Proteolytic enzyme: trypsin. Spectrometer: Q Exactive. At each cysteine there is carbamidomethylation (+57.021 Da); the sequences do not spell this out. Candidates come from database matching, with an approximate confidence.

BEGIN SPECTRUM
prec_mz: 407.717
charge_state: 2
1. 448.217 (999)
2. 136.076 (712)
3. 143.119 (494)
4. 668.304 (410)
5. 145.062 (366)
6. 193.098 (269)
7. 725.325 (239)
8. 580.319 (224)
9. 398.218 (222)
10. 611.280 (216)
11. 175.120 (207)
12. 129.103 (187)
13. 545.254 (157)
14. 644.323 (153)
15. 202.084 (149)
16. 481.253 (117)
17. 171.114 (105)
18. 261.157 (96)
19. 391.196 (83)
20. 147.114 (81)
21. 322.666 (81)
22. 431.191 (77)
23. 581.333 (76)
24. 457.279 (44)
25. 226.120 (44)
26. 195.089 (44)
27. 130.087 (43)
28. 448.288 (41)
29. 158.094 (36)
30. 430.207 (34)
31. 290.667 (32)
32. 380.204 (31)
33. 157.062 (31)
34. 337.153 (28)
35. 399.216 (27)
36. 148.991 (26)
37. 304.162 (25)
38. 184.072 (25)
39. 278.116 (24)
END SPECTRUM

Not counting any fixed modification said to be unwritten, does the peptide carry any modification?
Affirmative: oxidation on M4.

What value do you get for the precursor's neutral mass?
It is 813.419 Da, since (m/z − 1.00728) × 2 gives that value.

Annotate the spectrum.
147.114  y1 +K
261.157  y3 +GG
398.218  y4 +H
545.254  y5 +M[Oxidation]
644.323  y6 +V
322.666  y6^2
171.114  b2 +GL
129.103  y1-18
130.087  y1-17
380.204  y4-18
481.253  y5-64
290.667  y6-64^2
143.119  a2

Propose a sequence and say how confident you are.
GLVM[Oxidation]HGGK
P(correct): 99%

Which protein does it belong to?
Thiohydroximate-O-sulfate sulfur/sulfate-lyase (nitrile-forming) NSP3 (NSP3, O04318), residues 442 to 449; it is shared, with other genes numbering 8.

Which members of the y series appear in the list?
y1, y3, y4, y5 and y6.